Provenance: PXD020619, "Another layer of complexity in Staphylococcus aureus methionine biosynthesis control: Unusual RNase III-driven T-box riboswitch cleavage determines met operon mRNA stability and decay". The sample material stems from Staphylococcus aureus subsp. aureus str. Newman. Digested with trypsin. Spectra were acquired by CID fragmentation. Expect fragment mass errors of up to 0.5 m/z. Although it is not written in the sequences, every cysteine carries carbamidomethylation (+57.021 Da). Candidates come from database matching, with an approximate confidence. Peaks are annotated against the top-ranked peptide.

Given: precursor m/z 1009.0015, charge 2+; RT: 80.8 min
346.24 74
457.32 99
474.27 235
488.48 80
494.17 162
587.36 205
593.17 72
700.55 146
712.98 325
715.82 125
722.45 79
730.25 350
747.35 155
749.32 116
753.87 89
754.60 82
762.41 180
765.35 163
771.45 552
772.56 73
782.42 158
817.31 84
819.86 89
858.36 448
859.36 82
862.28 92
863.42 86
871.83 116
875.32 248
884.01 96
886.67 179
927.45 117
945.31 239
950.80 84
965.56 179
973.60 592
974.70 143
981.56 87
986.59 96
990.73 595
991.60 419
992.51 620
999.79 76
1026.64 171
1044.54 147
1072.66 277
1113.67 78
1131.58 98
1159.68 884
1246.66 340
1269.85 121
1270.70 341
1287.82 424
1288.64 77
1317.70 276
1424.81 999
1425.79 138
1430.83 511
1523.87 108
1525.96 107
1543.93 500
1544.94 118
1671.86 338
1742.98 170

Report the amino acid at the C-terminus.
Lysine (K).

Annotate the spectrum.
346.24  y3
474.27  y4
587.36  y5
700.55  y6
771.45  y7
886.67  y8
973.60  y9
1072.66  y10
1159.68  y11
1287.82  y12
1424.81  y13
712.98  y13^2
1523.87  y14
762.41  y14^2
819.86  y15^2
884.01  y16^2
965.56  y17^2
494.17  b4
593.17  b5
730.25  b6
858.36  b7
945.31  b8
1044.54  b9
1131.58  b10
1246.66  b11
1317.70  b12
1430.83  b13
1543.93  b14
1671.86  b15
1742.98  b16
457.32  y4-NH3
754.60  y7-NH3
927.45  b8-H2O
1026.64  b9-H2O
1113.67  b10-H2O
772.56  y7+i
859.36  b7+i
974.70  y9+i
1288.64  y12+i
1425.79  y13+i
1544.94  b14+i

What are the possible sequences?
SYQDVHQSVSDALIQAQK (very strong)

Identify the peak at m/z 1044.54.
Identity of m/z 1044.54: b9 - the first 9 residues (SYQDVHQSV), charge 1+.

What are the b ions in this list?
b4, b5, b6, b7, b8, b9, b10, b11, b12, b13, b14, b15 and b16.